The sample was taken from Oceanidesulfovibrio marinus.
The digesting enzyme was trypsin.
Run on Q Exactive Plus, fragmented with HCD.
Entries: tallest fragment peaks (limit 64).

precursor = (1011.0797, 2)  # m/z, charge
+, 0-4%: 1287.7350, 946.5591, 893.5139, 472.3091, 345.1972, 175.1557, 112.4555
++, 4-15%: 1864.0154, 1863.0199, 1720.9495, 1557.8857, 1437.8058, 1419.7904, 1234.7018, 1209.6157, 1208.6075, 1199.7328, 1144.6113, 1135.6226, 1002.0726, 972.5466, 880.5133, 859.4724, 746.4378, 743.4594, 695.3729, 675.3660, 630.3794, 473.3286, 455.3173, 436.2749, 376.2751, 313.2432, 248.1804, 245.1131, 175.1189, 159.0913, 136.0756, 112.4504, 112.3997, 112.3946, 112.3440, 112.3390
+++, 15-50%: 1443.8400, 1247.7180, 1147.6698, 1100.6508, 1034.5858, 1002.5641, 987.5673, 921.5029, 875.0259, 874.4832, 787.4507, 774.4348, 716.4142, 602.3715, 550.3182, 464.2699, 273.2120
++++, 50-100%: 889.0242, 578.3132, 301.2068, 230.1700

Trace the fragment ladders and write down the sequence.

The precursor is at m/z 1011.0797, its charge is 2+, and its neutral mass is 2020.145 Da.

Take water plus a proton (19.018) as the start and read the y series from the C-terminus:
y2 245.1131: +226.0953 = possibly E + P
y3 602.3715: +357.2584 = K(+229.16)
y4 716.4142: +114.0427 = N
y5 787.4507: +71.0365 = A
y6 874.4832: +87.0325 = S
y7 987.5673: +113.0841 = L/I
y8 1100.6508: +113.0835 = L/I
y9 1247.7180: +147.0672 = F
y11 1443.8400: +196.1220 = possibly P + V
y12 1557.8857: +114.0457 = N
y13 1720.9495: +163.0638 = Y
Step from the final y ion to the whole peptide (MH+): 300.20 = A with the terminal +229.16

The b ladder begins at 1.007 (a proton) and is read from the N-terminus:
b1 301.2068: +300.1995 = A with the terminal +229.16
b2 464.2699: +163.0631 = Y
b3 578.3132: +114.0433 = N
b4 675.3660: +97.0528 = P
b5 774.4348: +99.0688 = V
b6 921.5029: +147.0681 = F
b7 1034.5858: +113.0829 = L/I
b8 1147.6698: +113.0840 = L/I
b9 1234.7018: +87.0320 = S
b11 1419.7904: +185.0886 = possibly A + N, or G + Q
Remainder from the last b ion to MH+ minus water: 583.35 = an unassigned stretch

Reading, N- to C-terminus: (tmt)-AYNPVFLLSANK(tmt)[226.0953] (unresolved stretches are given as masses). Mass does not tell L from I, so L stands for either.

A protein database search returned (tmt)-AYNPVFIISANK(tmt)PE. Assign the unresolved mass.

Gap 226.0953 -> PE (226.095)
Calculated mass 2020.140 Da; observed 2020.145 Da.

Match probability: 0.99
Peak identities:
245.11  y2
602.37  y3
716.41  y4
787.45  y5
874.48  y6
987.57  y7
1100.65  y8
1247.72  y9
1443.84  y11
1557.89  y12
1720.95  y13
301.21  b1
464.27  b2
578.31  b3
675.37  b4
774.43  b5
921.50  b6
1034.59  b7
1147.67  b8
1234.70  b9
1419.79  b11
889.02  b12^2+
1287.74  b10-H2O
880.51  b12-NH3^2+
273.21  a1
436.27  a2
550.32  a3
746.44  a5
893.51  a6
1002.07  p-H2O^2+
1002.56  p-NH3^2+
455.32  K(tmt)P internal
472.31  NK(tmt) internal
630.38  SANK(tmt) internal
136.08  Y immonium
230.17  tag ion